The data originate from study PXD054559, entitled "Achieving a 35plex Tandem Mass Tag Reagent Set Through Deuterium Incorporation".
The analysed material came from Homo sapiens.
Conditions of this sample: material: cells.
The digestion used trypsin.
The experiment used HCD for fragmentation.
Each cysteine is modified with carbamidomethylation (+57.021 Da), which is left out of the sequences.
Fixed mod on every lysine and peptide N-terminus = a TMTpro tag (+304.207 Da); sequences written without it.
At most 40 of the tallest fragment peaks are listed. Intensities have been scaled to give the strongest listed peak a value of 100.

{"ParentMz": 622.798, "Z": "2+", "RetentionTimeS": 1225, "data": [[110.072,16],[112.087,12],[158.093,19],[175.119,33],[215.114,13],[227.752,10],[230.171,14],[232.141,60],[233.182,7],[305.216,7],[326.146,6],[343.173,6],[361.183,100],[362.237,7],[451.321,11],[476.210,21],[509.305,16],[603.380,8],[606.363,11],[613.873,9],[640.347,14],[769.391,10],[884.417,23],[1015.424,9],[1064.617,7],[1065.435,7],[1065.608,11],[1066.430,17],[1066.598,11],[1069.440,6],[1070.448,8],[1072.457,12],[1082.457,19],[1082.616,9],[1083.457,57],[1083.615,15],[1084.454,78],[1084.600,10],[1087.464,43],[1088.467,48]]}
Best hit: GFMEDEGR, probability 99%
Modifications: only the fixed ones; Bonds covered: 7 of 7; Observed mass: 1243.581 Da
Matched peaks: 361.183: y3+; 232.141: y2+; 175.119: y1+; 884.417: b5+; 476.210: y4+; 158.093: y1-NH3+; 509.305: b2+; 640.347: b3+; 215.114: y2-NH3+; 112.087: immonium R-NH3; 769.391: b4+; 362.237: b1+; 305.216: whole tag; 343.173: y3-H2O+